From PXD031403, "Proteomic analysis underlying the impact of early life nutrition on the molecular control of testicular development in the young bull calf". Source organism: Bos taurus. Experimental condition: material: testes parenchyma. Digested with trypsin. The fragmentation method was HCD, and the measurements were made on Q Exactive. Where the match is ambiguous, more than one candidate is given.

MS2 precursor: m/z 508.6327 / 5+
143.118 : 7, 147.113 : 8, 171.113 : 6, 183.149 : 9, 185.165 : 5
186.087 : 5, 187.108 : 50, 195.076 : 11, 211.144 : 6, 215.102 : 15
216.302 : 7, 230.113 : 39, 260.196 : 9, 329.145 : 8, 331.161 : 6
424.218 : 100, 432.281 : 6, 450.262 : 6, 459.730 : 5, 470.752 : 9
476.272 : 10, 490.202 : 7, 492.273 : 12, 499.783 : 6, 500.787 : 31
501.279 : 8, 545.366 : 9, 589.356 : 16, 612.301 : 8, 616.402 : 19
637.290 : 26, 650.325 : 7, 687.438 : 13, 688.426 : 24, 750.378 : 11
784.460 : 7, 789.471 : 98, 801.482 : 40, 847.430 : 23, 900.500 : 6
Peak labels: 147.113 -> y1
Best match: FQSSHHPSDM[Oxidation]TSLDQYVERMK
Reliability: 0.40
Next best: FQSSHHPSDMTSLDQYVERM[Oxidation]K, probability 0.20; another sequence or form, probability 0.40